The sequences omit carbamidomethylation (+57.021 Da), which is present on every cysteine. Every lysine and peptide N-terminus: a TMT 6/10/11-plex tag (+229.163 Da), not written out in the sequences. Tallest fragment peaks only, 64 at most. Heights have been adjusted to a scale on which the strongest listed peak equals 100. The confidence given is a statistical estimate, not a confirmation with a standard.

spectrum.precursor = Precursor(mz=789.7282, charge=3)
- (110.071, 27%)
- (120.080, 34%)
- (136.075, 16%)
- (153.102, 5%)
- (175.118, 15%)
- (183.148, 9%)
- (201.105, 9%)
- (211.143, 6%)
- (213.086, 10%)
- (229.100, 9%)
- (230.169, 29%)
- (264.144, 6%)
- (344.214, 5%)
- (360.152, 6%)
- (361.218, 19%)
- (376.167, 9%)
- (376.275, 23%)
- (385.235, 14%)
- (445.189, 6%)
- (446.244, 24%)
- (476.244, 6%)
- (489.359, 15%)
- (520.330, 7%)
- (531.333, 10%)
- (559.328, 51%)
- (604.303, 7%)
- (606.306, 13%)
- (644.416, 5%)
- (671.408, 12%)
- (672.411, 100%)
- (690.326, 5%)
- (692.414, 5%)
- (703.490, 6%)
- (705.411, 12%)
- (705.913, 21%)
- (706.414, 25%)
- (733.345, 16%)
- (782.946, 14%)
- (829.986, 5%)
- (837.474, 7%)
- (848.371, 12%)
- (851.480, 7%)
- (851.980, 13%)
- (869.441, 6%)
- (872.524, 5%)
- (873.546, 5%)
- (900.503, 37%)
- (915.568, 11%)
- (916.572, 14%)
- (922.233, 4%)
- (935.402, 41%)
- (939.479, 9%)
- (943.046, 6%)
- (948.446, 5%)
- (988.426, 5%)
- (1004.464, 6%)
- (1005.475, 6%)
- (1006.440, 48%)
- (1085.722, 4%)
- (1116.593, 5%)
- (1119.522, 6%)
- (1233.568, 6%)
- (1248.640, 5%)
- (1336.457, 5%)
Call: SEIIPMFSNLASDEQDSVR
Confidence: 0.99
Runners-up: -
PTMs: only the fixed ones | Calculated mass: 2366.1627 Da | Bond coverage: 14 of 18 | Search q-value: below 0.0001 | Taxon: Felis catus | Residues whose order the peaks leave open: S1-E2, P5-M6, F7-S8, S17-V18
Assigned peaks: {"672.41": "b4", "559.33": "b3", "1006.44": "y9", "935.40": "y8", "900.50": "b6", "120.08": "F immonium", "230.17": "whole tag", "446.24": "b2", "361.22": "y3", "733.35": "y6", "175.12": "y1", "848.37": "y7", "531.33": "a3", "183.15": "IP-CO internal", "229.10": "PM internal", "201.11": "PM-CO internal", "376.17": "PMF internal", "604.30": "y5", "211.14": "IP internal", "1233.57": "y11", "1119.52": "y10", "476.24": "y4", "988.43": "y9-H2O", "1248.64": "b9", "690.33": "PMFSNL internal", "644.42": "a4", "1116.59": "b8-H2O"}

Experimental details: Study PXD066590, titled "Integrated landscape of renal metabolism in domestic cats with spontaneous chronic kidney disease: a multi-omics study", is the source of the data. This sample is of Felis catus origin. Recorded for this sample: material: kidney cortex. The enzyme used for digestion was trypsin. The spectra were recorded on Orbitrap Fusion Lumos.